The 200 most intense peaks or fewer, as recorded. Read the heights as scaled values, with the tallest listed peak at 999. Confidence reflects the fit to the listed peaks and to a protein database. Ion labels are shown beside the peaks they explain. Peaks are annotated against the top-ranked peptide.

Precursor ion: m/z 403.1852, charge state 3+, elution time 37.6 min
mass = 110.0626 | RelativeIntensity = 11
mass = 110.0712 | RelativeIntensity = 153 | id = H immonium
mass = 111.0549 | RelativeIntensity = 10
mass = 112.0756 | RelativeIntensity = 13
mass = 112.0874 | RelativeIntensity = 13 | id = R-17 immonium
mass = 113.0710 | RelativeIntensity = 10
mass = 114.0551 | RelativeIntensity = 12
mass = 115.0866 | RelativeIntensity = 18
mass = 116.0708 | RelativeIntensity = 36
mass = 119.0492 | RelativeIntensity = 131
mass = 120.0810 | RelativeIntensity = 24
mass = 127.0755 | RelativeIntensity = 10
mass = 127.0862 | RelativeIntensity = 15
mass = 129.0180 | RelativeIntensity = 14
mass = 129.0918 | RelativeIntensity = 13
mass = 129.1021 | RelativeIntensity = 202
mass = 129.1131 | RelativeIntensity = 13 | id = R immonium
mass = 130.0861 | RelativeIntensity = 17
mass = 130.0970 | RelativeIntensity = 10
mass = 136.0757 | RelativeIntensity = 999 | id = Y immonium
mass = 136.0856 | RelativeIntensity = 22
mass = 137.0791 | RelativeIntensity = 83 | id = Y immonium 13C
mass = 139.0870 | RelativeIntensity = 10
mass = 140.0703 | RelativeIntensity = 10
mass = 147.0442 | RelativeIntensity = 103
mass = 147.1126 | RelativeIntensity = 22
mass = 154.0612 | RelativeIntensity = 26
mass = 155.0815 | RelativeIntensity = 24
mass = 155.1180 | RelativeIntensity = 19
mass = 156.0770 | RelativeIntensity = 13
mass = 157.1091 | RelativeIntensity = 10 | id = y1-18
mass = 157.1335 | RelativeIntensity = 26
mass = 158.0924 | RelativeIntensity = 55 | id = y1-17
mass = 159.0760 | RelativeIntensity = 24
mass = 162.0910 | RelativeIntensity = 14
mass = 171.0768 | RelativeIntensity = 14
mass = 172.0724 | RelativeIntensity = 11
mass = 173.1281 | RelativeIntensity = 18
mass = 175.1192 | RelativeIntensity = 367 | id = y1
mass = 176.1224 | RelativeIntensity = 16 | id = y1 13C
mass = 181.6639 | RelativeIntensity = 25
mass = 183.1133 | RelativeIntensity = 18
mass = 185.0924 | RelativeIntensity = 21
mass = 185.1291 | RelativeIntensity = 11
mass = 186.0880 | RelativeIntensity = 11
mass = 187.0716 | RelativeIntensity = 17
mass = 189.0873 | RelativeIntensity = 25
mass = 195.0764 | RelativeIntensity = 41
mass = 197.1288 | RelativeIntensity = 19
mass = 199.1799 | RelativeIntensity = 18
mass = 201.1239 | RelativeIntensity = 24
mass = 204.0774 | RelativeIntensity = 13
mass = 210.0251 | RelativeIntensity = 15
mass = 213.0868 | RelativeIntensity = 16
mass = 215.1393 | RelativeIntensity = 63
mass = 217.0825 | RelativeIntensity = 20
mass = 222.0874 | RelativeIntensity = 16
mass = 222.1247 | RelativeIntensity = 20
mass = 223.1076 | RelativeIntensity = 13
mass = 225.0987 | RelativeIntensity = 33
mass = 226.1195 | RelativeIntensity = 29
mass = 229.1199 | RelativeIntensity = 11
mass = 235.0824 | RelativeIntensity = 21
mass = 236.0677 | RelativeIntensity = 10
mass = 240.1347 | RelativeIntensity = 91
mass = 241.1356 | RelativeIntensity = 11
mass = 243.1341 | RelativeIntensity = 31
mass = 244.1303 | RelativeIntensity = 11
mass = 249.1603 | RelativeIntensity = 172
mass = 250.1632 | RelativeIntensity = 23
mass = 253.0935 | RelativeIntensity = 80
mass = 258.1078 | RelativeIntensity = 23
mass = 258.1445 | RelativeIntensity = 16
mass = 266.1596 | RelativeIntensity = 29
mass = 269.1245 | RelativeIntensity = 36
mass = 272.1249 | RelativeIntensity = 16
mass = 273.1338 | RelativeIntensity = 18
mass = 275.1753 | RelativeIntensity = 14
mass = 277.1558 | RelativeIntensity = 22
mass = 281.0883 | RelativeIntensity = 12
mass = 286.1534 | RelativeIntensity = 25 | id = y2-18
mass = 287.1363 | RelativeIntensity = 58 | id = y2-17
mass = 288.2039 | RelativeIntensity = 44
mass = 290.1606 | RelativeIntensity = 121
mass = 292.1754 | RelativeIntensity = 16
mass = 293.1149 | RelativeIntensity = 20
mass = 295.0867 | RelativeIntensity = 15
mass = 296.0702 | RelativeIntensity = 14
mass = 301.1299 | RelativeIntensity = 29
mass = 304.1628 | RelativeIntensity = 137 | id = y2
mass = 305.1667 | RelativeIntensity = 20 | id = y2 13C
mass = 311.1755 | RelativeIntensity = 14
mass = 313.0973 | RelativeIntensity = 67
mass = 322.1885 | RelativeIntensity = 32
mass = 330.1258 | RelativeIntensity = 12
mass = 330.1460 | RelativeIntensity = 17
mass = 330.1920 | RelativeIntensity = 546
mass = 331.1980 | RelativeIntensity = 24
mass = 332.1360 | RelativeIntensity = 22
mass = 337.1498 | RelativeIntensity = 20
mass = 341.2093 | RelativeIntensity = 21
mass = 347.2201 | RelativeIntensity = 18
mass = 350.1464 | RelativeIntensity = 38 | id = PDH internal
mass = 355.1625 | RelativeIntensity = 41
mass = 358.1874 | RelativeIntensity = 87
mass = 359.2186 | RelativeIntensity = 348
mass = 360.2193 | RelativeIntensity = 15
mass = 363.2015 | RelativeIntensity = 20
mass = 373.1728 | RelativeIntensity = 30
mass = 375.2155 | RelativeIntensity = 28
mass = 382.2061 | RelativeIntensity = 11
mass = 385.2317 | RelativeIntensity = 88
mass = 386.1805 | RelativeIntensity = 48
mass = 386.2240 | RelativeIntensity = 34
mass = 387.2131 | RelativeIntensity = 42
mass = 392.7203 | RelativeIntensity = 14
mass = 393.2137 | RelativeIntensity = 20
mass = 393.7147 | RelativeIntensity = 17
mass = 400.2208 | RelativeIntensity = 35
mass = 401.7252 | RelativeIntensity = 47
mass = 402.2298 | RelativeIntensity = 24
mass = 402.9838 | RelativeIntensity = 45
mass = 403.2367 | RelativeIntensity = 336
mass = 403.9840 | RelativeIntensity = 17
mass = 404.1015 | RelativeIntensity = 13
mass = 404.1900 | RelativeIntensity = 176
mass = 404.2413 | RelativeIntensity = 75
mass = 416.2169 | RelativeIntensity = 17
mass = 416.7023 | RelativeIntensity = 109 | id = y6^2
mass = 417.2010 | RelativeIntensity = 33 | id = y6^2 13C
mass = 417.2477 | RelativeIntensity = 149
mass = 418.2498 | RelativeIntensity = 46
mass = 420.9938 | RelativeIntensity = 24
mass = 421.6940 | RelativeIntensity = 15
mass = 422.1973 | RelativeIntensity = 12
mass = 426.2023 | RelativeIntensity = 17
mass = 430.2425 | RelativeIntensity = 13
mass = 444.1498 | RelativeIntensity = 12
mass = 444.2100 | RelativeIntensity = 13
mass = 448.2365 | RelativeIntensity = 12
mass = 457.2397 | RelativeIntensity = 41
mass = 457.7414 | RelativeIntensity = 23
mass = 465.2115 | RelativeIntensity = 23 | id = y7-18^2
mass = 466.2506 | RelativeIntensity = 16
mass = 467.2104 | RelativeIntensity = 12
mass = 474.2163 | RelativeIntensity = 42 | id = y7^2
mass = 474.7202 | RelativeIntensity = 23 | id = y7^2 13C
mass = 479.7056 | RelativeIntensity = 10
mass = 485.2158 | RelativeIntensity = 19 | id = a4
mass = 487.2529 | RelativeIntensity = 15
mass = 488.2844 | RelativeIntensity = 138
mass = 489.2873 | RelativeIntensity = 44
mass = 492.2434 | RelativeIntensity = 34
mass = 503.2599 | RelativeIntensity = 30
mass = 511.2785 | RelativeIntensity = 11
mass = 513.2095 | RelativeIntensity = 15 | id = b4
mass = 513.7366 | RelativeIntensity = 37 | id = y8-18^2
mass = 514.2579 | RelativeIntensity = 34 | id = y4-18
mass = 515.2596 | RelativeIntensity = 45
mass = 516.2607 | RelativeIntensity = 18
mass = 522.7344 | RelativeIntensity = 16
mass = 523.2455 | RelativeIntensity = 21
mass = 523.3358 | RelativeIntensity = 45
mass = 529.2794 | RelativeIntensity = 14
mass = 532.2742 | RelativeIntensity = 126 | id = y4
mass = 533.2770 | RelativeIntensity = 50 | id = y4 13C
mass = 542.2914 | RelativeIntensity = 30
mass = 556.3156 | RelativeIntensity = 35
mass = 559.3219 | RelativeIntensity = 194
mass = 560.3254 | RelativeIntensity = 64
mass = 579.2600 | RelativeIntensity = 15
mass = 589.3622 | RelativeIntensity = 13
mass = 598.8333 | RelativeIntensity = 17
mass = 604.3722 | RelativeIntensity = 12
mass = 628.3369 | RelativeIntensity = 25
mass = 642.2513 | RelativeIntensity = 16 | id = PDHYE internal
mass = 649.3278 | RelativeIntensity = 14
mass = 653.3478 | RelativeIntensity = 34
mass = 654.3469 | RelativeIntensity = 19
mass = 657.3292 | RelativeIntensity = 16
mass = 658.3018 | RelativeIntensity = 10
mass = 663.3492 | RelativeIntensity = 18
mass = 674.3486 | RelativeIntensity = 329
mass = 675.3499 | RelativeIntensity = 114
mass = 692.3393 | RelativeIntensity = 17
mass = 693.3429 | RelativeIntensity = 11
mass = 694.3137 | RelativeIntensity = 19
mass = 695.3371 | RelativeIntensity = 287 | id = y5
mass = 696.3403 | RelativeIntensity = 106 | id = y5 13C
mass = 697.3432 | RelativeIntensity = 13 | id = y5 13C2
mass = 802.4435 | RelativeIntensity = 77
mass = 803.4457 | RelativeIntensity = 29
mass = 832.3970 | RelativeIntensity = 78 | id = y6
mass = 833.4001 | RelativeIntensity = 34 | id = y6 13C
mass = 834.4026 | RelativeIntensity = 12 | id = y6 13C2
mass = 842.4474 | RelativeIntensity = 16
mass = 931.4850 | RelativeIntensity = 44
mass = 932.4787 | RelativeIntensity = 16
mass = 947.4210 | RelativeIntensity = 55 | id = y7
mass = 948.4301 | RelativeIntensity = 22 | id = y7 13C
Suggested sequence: YPDHYEVER
How sure: almost certain, 99%
Mass error: +2.7 ppm
Share of listed intensity explained: 32%
Bond coverage: 6 of 8
Source protein: UPF0336 protein Rv0635 (Rv0635, P9WFK1)
Protein positions: 14-22
Organism: Mycobacterium tuberculosis
Measured neutral mass: 1206.534 Da
Residues whose order the peaks leave open: Y1-P2, E6-V7
Looks chimeric with: YIEKDAALER (3+, m/z 403.22): b2 (277.1558); y3 (417.2477); y4 (488.2844); y5 (559.3219); y6 (674.3486); y7 (802.4435); y8 (931.4850)

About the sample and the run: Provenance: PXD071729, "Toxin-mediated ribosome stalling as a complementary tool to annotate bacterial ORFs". Organism: Mycobacterium tuberculosis H37Rv. Protease: trypsin. Acquisition instrument: Orbitrap Eclipse.